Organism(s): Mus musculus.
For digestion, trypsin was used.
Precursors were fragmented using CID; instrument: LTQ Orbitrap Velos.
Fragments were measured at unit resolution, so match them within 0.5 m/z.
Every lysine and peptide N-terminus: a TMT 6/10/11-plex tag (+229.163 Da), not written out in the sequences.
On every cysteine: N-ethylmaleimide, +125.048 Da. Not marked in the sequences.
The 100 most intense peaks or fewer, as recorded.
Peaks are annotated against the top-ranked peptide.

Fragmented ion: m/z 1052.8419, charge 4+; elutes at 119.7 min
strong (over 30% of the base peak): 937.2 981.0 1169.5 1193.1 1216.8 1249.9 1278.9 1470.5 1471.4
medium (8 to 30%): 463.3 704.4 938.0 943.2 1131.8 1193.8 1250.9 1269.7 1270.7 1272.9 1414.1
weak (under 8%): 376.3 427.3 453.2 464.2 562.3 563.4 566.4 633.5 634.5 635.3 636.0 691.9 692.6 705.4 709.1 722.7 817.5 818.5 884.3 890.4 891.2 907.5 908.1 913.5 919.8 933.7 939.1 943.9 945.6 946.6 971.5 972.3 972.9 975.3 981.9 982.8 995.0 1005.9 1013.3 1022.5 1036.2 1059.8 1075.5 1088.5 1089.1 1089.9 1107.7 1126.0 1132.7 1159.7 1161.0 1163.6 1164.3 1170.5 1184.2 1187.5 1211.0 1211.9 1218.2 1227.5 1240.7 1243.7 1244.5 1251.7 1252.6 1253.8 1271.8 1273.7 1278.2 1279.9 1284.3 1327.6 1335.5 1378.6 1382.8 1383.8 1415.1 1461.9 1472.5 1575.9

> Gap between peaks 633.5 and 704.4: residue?
Gap 70.9: alanine (A), residue mass 71.0.

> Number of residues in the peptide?
Residues: 32.

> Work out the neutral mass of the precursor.
M = (m/z − 1.00728) × 4 = 4207.338 Da.

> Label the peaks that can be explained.
981.0 is b22+++, 1470.5 is b22++, 1269.7 is y10, 1270.7 is y10 isotope, 943.2 is b21+++, 704.4 is y5, 463.3 is y2, 1414.1 is b21++, 705.4 is y5 isotope, 633.5 is y4, 376.3 is y1, 562.3 is y3, 817.5 is y6, 1382.8 is y11, 722.7 is b9++, 1243.7 is b7, 945.6 is y7, 818.5 is y6 isotope, 1284.3 is b18++, 634.5 is y4 isotope, 1383.8 is y11 isotope, 946.6 is y7 isotope, 464.2 is y2 isotope

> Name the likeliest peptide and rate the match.
VLKEVESVTPEHCIFASNTSALPINQIAAVSK
Probability: 0.99